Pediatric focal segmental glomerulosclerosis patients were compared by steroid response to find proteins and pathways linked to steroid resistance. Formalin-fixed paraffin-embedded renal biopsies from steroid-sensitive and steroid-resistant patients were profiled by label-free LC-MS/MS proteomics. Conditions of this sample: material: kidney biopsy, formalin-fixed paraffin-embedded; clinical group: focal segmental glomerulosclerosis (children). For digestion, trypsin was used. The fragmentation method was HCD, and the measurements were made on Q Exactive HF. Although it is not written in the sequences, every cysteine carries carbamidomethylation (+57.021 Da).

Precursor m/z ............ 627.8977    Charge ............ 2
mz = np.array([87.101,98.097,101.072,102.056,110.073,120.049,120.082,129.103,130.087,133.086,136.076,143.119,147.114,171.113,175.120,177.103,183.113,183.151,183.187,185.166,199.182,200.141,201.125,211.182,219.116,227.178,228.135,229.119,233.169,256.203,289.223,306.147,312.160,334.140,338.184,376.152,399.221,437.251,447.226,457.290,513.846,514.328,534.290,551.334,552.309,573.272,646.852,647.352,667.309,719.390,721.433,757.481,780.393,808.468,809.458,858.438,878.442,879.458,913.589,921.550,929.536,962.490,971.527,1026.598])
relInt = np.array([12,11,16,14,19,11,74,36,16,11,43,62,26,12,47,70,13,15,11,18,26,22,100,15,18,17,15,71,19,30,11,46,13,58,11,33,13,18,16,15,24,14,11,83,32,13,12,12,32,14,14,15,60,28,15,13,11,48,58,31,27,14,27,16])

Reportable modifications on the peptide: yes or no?
Yes, report methylation on K10.

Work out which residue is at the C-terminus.
Lysine, K.

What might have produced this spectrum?
DLIGVQNLLK(me)K
How sure: 0.90

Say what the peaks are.
147.114	y1 +K
289.223	y2 +K(me)
757.481	y6
913.589	y8 +GV
457.290	y8++
513.846	y9++ +I
229.119	b2 +DL
399.221	b4 +IG
129.103	y1-H2O
130.087	y1-NH3
201.125	a2
101.072	imm. Q